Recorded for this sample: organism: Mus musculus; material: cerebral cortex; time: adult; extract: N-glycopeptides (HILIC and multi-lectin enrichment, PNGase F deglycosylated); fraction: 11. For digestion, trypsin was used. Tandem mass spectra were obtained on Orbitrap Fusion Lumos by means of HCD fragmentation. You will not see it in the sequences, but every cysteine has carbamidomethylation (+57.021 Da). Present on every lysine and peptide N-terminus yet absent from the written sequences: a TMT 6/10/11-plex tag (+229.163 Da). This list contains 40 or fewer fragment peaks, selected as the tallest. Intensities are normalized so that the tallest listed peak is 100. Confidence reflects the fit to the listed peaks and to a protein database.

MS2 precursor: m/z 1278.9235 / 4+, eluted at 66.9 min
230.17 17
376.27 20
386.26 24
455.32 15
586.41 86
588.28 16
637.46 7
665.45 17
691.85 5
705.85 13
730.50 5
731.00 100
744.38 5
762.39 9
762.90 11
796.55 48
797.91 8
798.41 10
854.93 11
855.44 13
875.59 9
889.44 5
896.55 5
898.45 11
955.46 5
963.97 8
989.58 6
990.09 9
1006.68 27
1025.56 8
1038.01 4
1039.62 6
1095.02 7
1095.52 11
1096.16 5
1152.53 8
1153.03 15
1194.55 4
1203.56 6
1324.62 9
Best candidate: NEDRPIAPCGAIANSMFN[Deamidated]DTLELYLVAN[Deamidated]ESDPKPIPIPLK [low, 50%]; or NEDRPIAPCGAIAN[Deamidated]SMFN[Deamidated]DTLELYLVANESDPKPIPIPLK [very low, 15%]; or NEDRPIAPCGAIAN[Deamidated]SMFNDTLELYLVAN[Deamidated]ESDPKPIPIPLK [very low, 10%]
The fragments leave the site open.
Annotation (first sequence):
230.17 17 whole tag
376.27 20 y1+
386.26 24 ?
455.32 15 y6++
586.41 86 y3+
588.28 16 b3+
637.46 7 ?
665.45 17 internal PKPI
691.85 5 ?
705.85 13 b11++
730.50 5 ?
731.00 100 y9++
744.38 5 b4+
762.39 9 b12++
762.90 11 b12++ iso1
796.55 48 y5+
797.91 8 b13++
798.41 10 b13++ iso1
854.93 11 b14++
855.44 13 b14++ iso1
875.59 9 internal PKPIPI
889.44 5 b15-H2O++
896.55 5 y12++
898.45 11 b15++
955.46 5 b16-NH3++
963.97 8 b16++
989.58 6 y14++
990.09 9 y14++ iso1
1006.68 27 y7+
1025.56 8 b7+
1038.01 4 ?
1039.62 6 ?
1095.02 7 b18++
1095.52 11 b18++ iso1
1096.16 5 ?
1152.53 8 b19++
1153.03 15 b19++ iso1
1194.55 4 b20-NH3++
1203.56 6 ?
1324.62 9 ?